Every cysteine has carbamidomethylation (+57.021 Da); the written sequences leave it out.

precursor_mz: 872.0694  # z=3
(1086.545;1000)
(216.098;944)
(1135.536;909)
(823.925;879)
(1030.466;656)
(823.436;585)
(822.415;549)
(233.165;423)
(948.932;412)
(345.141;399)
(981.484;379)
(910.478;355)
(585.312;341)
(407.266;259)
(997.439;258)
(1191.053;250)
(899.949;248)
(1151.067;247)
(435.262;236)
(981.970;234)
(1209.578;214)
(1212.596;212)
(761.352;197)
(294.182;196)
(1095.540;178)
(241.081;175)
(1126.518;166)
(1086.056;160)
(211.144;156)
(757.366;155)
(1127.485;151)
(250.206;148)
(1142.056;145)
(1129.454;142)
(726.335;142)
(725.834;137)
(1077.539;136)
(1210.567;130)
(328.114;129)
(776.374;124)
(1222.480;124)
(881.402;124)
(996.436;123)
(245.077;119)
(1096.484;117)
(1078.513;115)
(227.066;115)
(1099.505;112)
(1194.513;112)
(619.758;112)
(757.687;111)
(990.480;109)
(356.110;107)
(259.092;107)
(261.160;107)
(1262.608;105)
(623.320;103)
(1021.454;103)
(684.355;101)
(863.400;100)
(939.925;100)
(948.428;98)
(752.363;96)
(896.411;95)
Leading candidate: SQEPIYSEEASGPR[Label:13C(6)]S[Phospho]PLDMVSSR[Label:13C(6)]
Probability: 75%
Could also be: SQEPIYSEEAS[Phospho]GPR[Label:13C(6)]SPLDMVSSR[Label:13C(6)] (prob. 10%)
Localization is not certain.
Protein's organism: Homo sapiens; Neutral mass: 2613.186 Da
Identified fragments, taking the likeliest candidate:
- internal PI, 211.144
- b2+, 216.098
- internal EE-H2O, 241.081
- internal EE, 259.092
- b3-NH3+, 328.114
- b3+, 345.141
- y5+, 585.312
- y14++, 776.374
- y16-H2O++, 896.411
- y17-H3PO4++, 899.949
- y8+, 910.478
- y17-H2O++, 939.925
- y17++, 948.932
- y18-H3PO4++, 981.484
- y18-H2O++, 1021.454
- y18++, 1030.466
- y20-H3PO4++, 1086.545
- y20-H2O++, 1126.518
- y20++, 1135.536
- y21-H3PO4++, 1151.067
- y21-H2O++, 1191.053

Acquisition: This sample is of Homo sapiens origin. Proteolysis: trypsin. Precursors were fragmented using HCD; instrument: Q Exactive HF-X.